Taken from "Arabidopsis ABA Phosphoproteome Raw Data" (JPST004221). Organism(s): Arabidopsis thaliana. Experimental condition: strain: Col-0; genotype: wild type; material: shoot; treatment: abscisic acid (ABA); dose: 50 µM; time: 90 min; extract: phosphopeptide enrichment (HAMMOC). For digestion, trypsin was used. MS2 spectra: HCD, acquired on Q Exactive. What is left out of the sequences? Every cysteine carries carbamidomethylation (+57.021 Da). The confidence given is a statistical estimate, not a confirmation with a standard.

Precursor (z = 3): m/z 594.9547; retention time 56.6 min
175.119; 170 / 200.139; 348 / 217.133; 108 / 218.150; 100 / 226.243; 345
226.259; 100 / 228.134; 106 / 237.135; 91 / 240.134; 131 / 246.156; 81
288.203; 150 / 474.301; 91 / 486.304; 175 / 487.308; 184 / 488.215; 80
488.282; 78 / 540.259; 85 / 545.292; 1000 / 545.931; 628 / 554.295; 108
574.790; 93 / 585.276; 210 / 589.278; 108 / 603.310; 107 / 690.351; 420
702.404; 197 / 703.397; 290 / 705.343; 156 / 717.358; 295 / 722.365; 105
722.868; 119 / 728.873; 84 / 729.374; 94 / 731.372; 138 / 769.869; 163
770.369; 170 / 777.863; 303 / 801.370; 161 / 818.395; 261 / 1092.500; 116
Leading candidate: FPENFTGCQDLAKQK [secure, 99%]
PTMs: only the fixed ones
Molecular formula: C78H119N21O25S
Calculated mass: 1781.8407 Da
Precursor error: +0.9 ppm
Bonds covered: 7 of 14
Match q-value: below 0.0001
Precursor neutral mass: 1781.842 Da
Residues whose order the peaks leave open: T6-Q9, D10-L11, A12-K15
Ion assignments: 217.13 = a2+ | 474.30 = y4+ | 488.22 = b4+ | 545.93 = y14+++ | 574.79 = y10++ | 589.28 = prec-NH3+++ | 702.40 = y6+ | 705.34 = y12++ | 769.87 = y13++ | 770.37 = y13++ isotope | 818.40 = y14++